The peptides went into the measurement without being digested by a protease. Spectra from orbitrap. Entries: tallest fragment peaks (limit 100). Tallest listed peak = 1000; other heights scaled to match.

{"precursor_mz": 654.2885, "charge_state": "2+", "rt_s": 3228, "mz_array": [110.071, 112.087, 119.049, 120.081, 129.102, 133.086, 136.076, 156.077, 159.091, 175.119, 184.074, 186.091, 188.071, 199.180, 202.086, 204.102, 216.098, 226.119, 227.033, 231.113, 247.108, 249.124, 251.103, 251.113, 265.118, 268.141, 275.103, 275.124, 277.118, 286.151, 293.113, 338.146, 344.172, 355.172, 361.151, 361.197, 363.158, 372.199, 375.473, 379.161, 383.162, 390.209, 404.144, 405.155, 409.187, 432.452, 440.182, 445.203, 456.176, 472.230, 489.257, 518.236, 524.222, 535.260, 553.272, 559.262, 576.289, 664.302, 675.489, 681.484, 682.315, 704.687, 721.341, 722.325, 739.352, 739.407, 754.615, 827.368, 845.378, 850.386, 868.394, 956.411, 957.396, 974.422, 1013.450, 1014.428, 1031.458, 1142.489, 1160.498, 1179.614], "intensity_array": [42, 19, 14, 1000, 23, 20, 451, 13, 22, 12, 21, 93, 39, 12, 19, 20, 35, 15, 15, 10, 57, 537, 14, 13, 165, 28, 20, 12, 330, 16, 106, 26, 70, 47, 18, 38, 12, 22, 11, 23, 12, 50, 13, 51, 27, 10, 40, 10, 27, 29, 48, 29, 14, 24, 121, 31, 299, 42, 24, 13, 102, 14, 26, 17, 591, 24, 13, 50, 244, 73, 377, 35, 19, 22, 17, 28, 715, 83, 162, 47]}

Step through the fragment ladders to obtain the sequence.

The precursor at m/z 654.2885 with charge 2+ has a neutral mass of 1306.562 Da.

We read the y series from the C-terminus, starting from water plus a proton (19.018):
y2 361.197: +342.179 = a mass that would fit R + W
y3 489.257: +128.060 = Q
y4 576.289: +87.032 = S
y5 739.352: +163.063 = Y
y6 868.394: +129.042 = E
y7 1031.458: +163.064 = Y
y8 1160.498: +129.040 = E
What is left from the last y ion to MH+: 147.07 = F

The b-ion series, read from the N-terminus, with a start of 1.007 (one proton):
b2 277.118: +276.111 = a mass that would fit E + F
b3 440.182: +163.064 = Y

What the steps support is FEYEYSQ(342.179 Da); they leave the rest open.

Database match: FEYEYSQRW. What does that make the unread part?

342.179 = RW (calculated 342.180)
Peptide mass: 1306.562 Da (calculated).

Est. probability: 0.99
Fragment matches: y2 at 361.197; y3 at 489.257; y4 at 576.289; y5 at 739.352; y6 at 868.394; y7 at 1031.458; y8 at 1160.498; b2 at 277.118; b3 at 440.182; y2-NH3 at 344.172; y3-NH3 at 472.230; y4-NH3 at 559.262; y5-H2O at 721.341; y5-NH3 at 722.325; y6-H2O at 850.386; y7-H2O at 1013.450; y7-NH3 at 1014.428; y8-H2O at 1142.489; a2 at 249.124; internal-SQ at 216.098; internal-YS at 251.103; internal-EY-CO at 265.118; internal-EY-H2O at 275.103; internal-EY at 293.113; internal-YSQ-H2O at 361.151; internal-SQR at 372.199; internal-YSQ at 379.161; internal-YEY at 456.176; internal-YSQR at 535.260; immonium R-NH3 at 112.087; immonium F at 120.081; immonium Y at 136.076; immonium W at 159.091